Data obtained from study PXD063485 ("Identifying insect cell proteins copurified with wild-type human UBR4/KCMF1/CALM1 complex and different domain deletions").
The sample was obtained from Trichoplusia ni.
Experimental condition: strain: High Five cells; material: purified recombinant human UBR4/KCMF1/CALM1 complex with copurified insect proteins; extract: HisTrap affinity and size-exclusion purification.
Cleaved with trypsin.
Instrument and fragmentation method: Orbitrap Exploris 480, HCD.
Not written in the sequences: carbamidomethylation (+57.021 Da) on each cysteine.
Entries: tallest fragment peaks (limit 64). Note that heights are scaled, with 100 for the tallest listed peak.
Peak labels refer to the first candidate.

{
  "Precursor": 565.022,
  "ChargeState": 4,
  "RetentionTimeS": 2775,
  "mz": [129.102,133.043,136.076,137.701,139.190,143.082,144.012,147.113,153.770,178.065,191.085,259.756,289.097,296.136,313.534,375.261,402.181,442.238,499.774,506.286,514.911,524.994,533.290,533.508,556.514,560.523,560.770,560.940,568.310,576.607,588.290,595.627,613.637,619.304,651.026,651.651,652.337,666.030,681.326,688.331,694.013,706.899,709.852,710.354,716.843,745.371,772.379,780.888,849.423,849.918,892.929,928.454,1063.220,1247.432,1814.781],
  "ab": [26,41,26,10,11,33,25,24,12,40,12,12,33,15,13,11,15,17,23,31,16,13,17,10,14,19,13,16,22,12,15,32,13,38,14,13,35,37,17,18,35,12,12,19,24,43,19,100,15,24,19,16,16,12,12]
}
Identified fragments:
mz,ion
147.113,y1
506.286,y8++
652.337,y10++
709.852,y11++
745.371,y12++
780.888,y13++
849.423,y14++
892.929,y15++
595.627,y15+++
928.454,y16++
619.304,y16+++
289.097,b2
402.181,b3
129.102,y1-H2O
772.379,y13-NH3++
133.043,a1
560.523,precursor-H2O++++
560.770,precursor-NH3++++
143.082,int(AA)
296.136,int(ASH)
136.076,Y immonium
710.354,y11++ isotope
849.918,y14++ isotope
First choice: CQIASHAADYEHRMRLGNK
Reliability: 0.99
Modified residues: only the fixed ones; Elemental formula: C93H149N33O29S2; Monoisotopic mass: 2256.0640 Da; Intensity explained: 54%; Bonds covered: 10 of 18; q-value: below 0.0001; Observed mass: 2256.059 Da